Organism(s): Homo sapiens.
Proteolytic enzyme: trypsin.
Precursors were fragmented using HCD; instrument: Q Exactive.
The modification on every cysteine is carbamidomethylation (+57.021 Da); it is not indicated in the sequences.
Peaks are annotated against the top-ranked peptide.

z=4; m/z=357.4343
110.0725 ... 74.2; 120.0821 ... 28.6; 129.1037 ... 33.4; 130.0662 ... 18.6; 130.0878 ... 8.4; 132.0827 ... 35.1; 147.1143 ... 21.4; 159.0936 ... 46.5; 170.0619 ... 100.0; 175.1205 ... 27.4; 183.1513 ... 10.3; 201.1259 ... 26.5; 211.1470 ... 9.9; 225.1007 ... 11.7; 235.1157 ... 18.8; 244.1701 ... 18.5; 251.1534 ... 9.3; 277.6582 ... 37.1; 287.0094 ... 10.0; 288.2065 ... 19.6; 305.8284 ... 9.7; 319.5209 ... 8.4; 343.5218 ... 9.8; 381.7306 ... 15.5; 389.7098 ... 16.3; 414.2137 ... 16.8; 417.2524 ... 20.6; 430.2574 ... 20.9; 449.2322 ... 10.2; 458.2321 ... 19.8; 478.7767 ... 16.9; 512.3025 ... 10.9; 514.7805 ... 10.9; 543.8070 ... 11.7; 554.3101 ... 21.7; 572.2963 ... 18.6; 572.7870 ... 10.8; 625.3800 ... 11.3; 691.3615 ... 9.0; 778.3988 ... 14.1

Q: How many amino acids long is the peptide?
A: Its length is 11 residues.

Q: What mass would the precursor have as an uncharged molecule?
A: Taking the proton mass 1.00728 off the m/z and then multiplying by 4 gives 1425.708 Da.

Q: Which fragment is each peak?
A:
175.1205 → y1 +R
288.2065 → y2 +L
417.2524 → y3 +E
554.3101 → y4 +H
277.6582 → y4++
691.3615 → y5 +H
778.3988 → y6 +S
389.7098 → y6++
458.2321 → y7++ +H
305.8284 → y7+++
514.7805 → y8++ +L
343.5218 → y8+++
572.2963 → y9++ +D
414.2137 → y10+++ +P
449.2322 → y7-H2O++
225.1007 → int HS
251.1534 → int LH
110.0725 → immonium H
159.0936 → immonium W

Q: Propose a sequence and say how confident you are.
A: WPDLHSHHELR
Chance of being right: 99%

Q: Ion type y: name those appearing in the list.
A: y1, y2, y3, y4, y5, y6, y7, y8, y9 and y10.

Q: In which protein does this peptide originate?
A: Mothers against decapentaplegic homolog 3 (SMAD3, P84022), residues 94 to 104.

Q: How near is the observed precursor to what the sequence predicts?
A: m/z calculated: 357.4298. Resulting error: +12.5 ppm.